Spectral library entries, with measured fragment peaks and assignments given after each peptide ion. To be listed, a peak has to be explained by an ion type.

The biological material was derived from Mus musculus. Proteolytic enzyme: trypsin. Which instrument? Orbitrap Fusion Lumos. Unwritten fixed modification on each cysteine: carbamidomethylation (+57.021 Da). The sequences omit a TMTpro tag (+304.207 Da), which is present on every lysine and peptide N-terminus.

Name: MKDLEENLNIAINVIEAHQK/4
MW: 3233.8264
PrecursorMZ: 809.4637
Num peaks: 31
110.071 12 imm. H
228.134 10 int(NL)
299.171 5 int(NIA)
305.214 16 whole tag
436.254 8 b1
451.319 65 y1
562.351 10 y2-17
579.377 37 y2
716.436 32 y3
787.473 21 y4
916.514 18 y5
983.581 22 b3
1029.597 12 y6
1096.666 14 b4
1225.708 26 b5
1242.706 9 y8
1354.748 23 b6
1440.801 4 a7
1468.791 71 b7
1553.879 9 a8
1581.876 46 b8
1667.921 8 a9
1678.895 14 b9-17
1695.917 100 b9
1781.007 6 a10
1791.978 10 b10-17
1809.001 43 b10
1863.012 9 b11-17
1880.038 37 b11
2107.167 5 b13
2206.229 7 b14
Reliability: almost certain, 99%

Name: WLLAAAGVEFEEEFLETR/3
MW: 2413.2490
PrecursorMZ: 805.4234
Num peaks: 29
120.080 53 imm. F
158.092 7 y1-17
175.118 22 y1
201.122 11 int(VE-28)
229.117 11 int(VE)
241.081 9 int(EE-18)
243.133 10 int(LE)
249.122 11 int(EF-28)
259.091 7 int(EE)
276.166 37 y2
277.117 13 int(EF)
305.213 28 whole tag
405.208 18 y3
491.292 27 b1
518.292 11 y4
604.376 69 b2
665.360 20 y5
717.460 100 b3
788.496 90 b4
794.402 32 y6
859.534 69 b5
923.444 30 y7
930.569 21 b6
987.591 51 b7
1052.484 24 y8
1086.660 7 b8
1199.553 49 y9
1328.595 42 y10
1484.687 16 y12
Reliability: almost certain, 99%

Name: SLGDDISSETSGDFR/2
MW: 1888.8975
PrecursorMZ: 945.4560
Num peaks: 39
120.080 6 imm. F
158.092 6 y1-17
175.118 17 y1
201.123 2 int(IS)
260.087 3 int(SGD)
286.139 1 int(LGD)
288.082 1 int(GDD)
305.160 10 y2-17
305.214 7 whole tag
322.187 100 y2
364.251 3 a1
392.246 13 b1
401.167 5 int(LGDD)
420.186 3 y3-17
477.208 1 y4-17
477.335 2 a2
494.234 2 y4
505.329 4 b2
562.351 2 b3
564.240 1 y5-17
581.266 4 y5
677.377 5 b4
682.313 8 y6
792.403 21 b5
811.354 2 y7
898.388 2 y8
905.486 4 b6
974.508 1 b7-18
985.418 5 y9
992.517 3 b7
1061.538 2 b8-18
1080.493 3 y10-18
1098.502 25 y10
1195.520 2 y11-18
1213.528 17 y11
1310.537 2 y12-18
1385.575 4 y13
1498.660 3 y14
1568.712 2 b13
Reliability: almost certain, 99%

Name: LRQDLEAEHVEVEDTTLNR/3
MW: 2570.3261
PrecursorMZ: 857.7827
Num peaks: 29
110.071 36 imm. H
158.092 6 y1-17
175.118 30 y1
272.134 7 y2-17
305.213 6 whole tag
530.309 8 b6^2
604.340 45 y5
719.366 7 y6
800.455 6 b4-17
817.482 26 b4
848.408 12 y7
947.476 22 y8
1031.614 9 a6
1058.510 11 y9-18
1059.610 12 b6
1076.520 44 y9
1102.652 7 a7
1130.647 14 b7
1175.588 37 y10
1231.693 45 a8
1242.652 7 b8-17
1259.686 100 b8
1312.652 16 y11
1368.752 19 a9
1396.747 33 b9
1495.818 8 b10
1624.858 8 b11
1754.837 6 y15
2571.328 12 prec
Reliability: almost certain, 99%